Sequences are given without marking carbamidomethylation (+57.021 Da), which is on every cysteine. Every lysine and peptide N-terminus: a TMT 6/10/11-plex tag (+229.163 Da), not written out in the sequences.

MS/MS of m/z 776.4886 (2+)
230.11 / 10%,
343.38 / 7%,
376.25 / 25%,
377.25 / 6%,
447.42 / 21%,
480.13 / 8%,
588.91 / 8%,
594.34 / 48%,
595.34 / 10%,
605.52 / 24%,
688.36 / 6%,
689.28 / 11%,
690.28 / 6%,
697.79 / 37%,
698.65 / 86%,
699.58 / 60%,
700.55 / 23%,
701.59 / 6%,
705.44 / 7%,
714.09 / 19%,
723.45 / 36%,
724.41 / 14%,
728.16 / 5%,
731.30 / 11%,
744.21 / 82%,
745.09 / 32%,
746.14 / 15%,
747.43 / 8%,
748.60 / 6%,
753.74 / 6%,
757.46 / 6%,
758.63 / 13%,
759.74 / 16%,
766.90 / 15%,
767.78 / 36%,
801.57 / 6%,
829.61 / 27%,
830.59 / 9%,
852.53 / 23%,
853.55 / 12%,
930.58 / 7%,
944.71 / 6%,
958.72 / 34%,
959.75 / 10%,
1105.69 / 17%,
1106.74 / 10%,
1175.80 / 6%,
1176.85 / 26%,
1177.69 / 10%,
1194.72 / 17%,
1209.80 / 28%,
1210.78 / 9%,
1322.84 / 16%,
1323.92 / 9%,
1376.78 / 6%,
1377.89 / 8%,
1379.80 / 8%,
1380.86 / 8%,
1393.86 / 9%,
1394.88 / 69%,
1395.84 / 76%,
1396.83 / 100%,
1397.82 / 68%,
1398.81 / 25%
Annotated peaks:
376.25 → y1 +K
447.42 → y2 +A
594.34 → y3 +F
723.45 → y4 +E
852.53 → y5 +E
1209.80 → y6 +K
605.52 → y6²⁺
343.38 → b1 +L
700.55 → b2 +K
829.61 → b3 +E
958.72 → b4 +E
1105.69 → b5 +F
1176.85 → b6 +A
588.91 → b6²⁺
705.44 → y4-H2O
801.57 → a3
930.58 → a4
767.78 → parent-H2O²⁺
377.25 → y1 13C
595.34 → y3 13C
701.59 → b2 13C
724.41 → y4 13C
830.59 → b3 13C
853.55 → y5 13C
959.75 → b4 13C
1106.74 → b5 13C
1177.69 → b6 13C
1210.78 → y6 13C
Shortlist:
1. LKEEFAK	0.99
Modifications: only the fixed ones
Formula: C64[13C]12H125N12[15N]3O18
Calculated monoisotopic mass: 1550.9641 Da
Precursor mass error: -0.9 ppm
Cleavages seen: 6 of 6
From protein: 1-Cys peroxiredoxin (Synpcc7942_2449, Q31KE0)
Location: 55-61
Taxon: Synechococcus elongatus

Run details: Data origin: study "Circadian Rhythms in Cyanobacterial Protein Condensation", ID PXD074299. Sampled organism(s): Synechococcus elongatus PCC 7942 = FACHB-805. Cleaved with trypsin. Recorded with CID fragmentation (instrument: Orbitrap Fusion Lumos). The fragment scans are low resolution (about ±0.5 m/z).